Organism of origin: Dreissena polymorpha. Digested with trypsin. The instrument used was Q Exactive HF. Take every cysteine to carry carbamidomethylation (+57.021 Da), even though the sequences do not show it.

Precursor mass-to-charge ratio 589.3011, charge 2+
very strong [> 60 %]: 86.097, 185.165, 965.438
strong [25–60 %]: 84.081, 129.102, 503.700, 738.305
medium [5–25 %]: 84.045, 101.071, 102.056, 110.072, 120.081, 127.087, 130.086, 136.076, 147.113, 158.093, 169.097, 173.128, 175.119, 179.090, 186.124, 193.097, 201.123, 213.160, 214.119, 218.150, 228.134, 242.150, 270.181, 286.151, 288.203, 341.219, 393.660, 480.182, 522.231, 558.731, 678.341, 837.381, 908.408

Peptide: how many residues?
11 residues long.

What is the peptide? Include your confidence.
IVGAVSEEMSR
Certainty: 0.90

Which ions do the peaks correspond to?
175.119: y1, 522.231: y4, 738.305: y6, 837.381: y7, 908.408: y8, 965.438: y9, 213.160: b2, 270.181: b3, 341.219: b4, 158.093: y1-NH3, 185.165: a2, 228.134: int(VGA), 84.045: E-H2O immonium, 86.097: L/I immonium, 102.056: E immonium

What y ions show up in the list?
y1, y4, y6, y7, y8 and y9.